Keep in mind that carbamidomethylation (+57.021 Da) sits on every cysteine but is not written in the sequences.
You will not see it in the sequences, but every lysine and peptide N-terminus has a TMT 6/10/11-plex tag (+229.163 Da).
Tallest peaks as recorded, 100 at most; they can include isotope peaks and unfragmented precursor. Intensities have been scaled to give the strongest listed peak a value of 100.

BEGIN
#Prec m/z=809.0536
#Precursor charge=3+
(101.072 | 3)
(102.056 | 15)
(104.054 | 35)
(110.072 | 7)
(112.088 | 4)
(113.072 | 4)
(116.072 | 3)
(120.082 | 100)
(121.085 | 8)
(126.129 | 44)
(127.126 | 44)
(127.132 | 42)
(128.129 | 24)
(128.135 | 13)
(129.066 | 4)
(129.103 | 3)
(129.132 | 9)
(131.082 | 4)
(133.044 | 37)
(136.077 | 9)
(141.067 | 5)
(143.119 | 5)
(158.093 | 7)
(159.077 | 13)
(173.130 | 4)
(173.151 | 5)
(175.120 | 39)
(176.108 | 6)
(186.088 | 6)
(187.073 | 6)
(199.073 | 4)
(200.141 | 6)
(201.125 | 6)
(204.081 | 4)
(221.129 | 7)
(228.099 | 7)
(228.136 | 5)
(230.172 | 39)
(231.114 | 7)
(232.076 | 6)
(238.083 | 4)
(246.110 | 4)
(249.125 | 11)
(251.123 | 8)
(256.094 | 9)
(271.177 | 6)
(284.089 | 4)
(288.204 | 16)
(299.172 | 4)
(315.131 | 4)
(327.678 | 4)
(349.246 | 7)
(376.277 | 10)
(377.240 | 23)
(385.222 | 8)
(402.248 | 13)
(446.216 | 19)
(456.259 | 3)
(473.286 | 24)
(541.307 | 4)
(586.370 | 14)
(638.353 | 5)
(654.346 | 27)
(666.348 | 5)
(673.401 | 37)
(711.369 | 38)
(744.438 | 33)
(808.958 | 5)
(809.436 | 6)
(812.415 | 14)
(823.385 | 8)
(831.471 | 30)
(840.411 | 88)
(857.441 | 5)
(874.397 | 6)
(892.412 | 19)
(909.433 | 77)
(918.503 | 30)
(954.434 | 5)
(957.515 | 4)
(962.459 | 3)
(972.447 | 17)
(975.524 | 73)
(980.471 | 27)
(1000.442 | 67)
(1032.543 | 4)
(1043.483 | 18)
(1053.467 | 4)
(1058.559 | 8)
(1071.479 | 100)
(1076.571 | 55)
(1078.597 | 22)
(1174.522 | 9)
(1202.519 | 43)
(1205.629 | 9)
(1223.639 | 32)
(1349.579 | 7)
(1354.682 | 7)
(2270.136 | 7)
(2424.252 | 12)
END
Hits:
1. FYNGECAMFTGSSASLANIR - 99%
Mods: only the fixed ones | Molecular formula: C102[13C]4H162N27[15N]O33S2 | Calculated mass: 2424.1405 Da | Error: -0.6 ppm | Protein match: sn-glycerol-3-phosphate-binding periplasmic protein UgpB (ugpB, Q0K995) | Protein's organism: Cupriavidus necator | Order not shown by the fragments: Y2-N3
Fragment assignments: 1071.479 = b7; 120.082 = F immonium; 840.411 = b5; 975.524 = y10; 1000.442 = b6; 1076.571 = y11; 127.126 = reporter ion; 126.129 = reporter ion; 1202.519 = b8; 127.132 = reporter ion; 175.120 = y1; 230.172 = intact tag; 711.369 = b4; 673.401 = y6; 133.044 = C(cam) immonium; 104.054 = M immonium; 744.438 = y7; 1223.639 = y12; 831.471 = y8; 918.503 = y9; 654.346 = b3; 473.286 = y4; 128.129 = reporter ion; 377.240 = b1; 1043.483 = a7; 972.447 = a6; 288.204 = y2; 102.056 = E immonium; 812.415 = a5; 586.370 = y5; 128.135 = reporter ion; 159.077 = int TG; 402.248 = y3; 249.125 = int FT; 1205.629 = y12-H2O; 136.077 = Y immonium; 129.132 = reporter ion; 1174.522 = a8; 121.085 = F immonium M+1; 1058.559 = y11-H2O; 385.222 = y3-NH3; 823.385 = b5-NH3; 349.246 = a1; 1354.682 = y13; 221.129 = int FT-CO; 158.093 = y1-NH3; 231.114 = int FT-H2O; 1349.579 = b9; 228.099 = int TGS-H2O; 186.088 = int AN; 232.076 = int CA; 200.141 = int NI-CO; 187.073 = int GE; 201.125 = int SL; 271.177 = y2-NH3; 141.067 = int TG-H2O; 228.136 = int NI; 112.088 = R-NH3 immonium; 246.110 = int TGS; 204.081 = int CA-CO; 957.515 = y10-H2O; 173.130 = int SL-CO; 1053.467 = b7-H2O; 299.172 = int LAN; 131.082 = int TG-CO; 456.259 = y4-NH3

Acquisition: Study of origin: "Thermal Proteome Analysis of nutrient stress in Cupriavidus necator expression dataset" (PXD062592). organism=Cupriavidus necator H16. The protease here was trypsin. The instrument in this experiment was Q Exactive. Where isotope peaks gave a fragment's charge, it was converted to its singly charged m/z.